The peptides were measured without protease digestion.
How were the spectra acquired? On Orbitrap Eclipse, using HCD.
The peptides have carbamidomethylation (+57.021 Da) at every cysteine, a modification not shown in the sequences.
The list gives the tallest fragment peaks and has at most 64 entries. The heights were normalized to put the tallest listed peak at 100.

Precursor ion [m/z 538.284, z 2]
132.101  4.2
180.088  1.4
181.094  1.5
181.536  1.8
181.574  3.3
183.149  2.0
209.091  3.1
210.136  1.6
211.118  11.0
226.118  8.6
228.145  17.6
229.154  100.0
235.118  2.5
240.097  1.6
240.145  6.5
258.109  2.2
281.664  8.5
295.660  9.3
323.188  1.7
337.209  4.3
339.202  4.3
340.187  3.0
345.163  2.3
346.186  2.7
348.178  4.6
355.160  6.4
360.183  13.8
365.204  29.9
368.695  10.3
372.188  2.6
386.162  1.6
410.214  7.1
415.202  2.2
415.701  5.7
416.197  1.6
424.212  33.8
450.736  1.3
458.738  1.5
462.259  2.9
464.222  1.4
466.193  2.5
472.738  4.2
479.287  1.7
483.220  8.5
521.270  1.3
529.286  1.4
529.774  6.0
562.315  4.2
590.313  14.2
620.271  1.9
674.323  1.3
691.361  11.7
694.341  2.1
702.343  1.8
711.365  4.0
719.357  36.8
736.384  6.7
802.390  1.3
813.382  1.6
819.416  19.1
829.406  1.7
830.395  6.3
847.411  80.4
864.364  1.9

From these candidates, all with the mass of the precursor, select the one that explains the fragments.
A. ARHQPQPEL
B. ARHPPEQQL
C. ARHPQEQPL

Candidate C.

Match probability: 99%
Assignments:
y1	132.10
b2-H2O	210.14
b2-NH3	211.12
internal PQ	226.12
b2	228.15
y2	229.15
internal HP	235.12
internal QE-H2O	240.10
internal QE	258.11
b5^2	295.66
a3	337.21
y3-H2O	339.20
y3-NH3	340.19
b3-NH3	348.18
internal PQE	355.16
b6^2	360.18
b3	365.20
b7-H2O^2	415.20
b7-NH3^2	415.70
y7-NH3^2	416.20
b7^2	424.21
b4	462.26
b8-NH3^2	464.22
b8^2	472.74
internal PQEQ	483.22
precursor-H2O^2	529.29
precursor-NH3^2	529.77
a5	562.32
b5	590.31
a6	691.36
y6-NH3	694.34
y6	711.37
b6	719.36
a7	819.42
b7-H2O	829.41
b7-NH3	830.40
b7	847.41